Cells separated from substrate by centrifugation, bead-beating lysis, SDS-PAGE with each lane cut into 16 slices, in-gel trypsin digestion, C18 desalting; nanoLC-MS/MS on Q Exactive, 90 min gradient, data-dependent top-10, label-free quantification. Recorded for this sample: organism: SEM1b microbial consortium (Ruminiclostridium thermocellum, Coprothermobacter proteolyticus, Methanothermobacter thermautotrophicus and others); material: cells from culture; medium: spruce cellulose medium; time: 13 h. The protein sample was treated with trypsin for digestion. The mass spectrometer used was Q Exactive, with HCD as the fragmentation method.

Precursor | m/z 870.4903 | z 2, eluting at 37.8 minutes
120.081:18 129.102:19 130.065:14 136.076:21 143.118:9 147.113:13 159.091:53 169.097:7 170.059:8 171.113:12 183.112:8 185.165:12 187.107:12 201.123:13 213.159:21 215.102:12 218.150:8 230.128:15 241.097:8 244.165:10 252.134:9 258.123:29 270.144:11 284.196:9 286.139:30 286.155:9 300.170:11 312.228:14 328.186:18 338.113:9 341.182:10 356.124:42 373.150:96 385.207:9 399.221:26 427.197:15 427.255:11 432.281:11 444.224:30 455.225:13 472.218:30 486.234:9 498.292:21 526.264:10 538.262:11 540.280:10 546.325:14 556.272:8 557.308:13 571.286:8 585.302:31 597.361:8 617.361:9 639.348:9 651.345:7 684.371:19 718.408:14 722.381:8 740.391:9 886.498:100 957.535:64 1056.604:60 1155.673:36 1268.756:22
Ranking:
1. WADVLVVAPATANTLAK 99%
Modifications: none; Molecular formula: C80H130N20O23; Intensity explained: 76%; Cleavages seen: 13 of 16; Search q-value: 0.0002; Source protein: Coenzyme A biosynthesis bifunctional protein CoaBC (coaBC, B5Y9P4)
Identified fragments: 129.102 -> y1-H2O, 143.118 -> int VA-CO, 147.113 -> y1, 159.091 -> imm. W, 169.097 -> int AP, 171.113 -> int VA, 185.165 -> int VL-CO, 187.107 -> int DV-CO, 201.123 -> y2-NH3, 213.159 -> int VL, 215.102 -> int DV, 218.150 -> y2, 230.128 -> a2, 252.134 -> int PAT-H2O, 258.123 -> b2, 270.144 -> int PAT, 286.139 -> int ADV, 312.228 -> int VLV, 328.186 -> int DVL, 341.182 -> int APAT, 373.150 -> b3, 399.221 -> int ADVL, 427.255 -> int DVLV, 432.281 -> y4, 444.224 -> a4, 455.225 -> int PATAN, 472.218 -> b4, 546.325 -> y5, 556.272 -> int PATANT, 557.308 -> a5, 585.302 -> b5, 617.361 -> y6, 684.371 -> b6, 718.408 -> y7, 886.498 -> y9, 957.535 -> y10, 1056.604 -> y11, 1155.673 -> y12, 1268.756 -> y13